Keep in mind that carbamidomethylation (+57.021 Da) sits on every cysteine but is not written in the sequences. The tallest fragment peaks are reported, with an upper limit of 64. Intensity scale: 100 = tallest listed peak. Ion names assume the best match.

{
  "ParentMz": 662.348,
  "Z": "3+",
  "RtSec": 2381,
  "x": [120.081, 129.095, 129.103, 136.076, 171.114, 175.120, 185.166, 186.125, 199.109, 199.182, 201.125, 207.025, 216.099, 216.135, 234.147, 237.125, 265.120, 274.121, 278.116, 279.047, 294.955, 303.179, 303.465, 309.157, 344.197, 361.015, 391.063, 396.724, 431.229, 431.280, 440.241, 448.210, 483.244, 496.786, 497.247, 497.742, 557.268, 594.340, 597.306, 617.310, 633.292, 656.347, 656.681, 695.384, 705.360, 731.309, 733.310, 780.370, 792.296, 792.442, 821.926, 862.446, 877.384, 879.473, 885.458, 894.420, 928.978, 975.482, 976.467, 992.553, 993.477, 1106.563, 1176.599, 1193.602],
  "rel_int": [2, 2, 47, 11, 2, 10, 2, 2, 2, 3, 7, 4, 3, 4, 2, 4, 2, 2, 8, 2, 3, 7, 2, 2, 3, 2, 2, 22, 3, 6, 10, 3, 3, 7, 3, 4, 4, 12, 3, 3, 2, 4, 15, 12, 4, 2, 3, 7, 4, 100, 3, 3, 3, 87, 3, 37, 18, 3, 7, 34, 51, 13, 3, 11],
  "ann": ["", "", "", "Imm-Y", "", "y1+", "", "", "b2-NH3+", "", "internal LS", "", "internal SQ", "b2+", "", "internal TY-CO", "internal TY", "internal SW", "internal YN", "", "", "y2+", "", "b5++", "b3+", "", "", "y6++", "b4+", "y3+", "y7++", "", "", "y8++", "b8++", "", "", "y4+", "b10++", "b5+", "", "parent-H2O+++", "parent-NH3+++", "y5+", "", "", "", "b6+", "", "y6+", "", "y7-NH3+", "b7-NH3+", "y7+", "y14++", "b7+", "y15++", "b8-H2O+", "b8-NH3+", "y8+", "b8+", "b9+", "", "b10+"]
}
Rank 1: KSQSWYNVLSPTYKQR, confident, 99%
Formula: C90H137N25O26; Share of listed intensity explained: 83%; Bond coverage: 15 of 15; Taxon: Homo sapiens; Order not fixed by the main ion series: none

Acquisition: The sample originates from Homo sapiens. The peptides result from digestion with trypsin. Acquired with HCD fragmentation.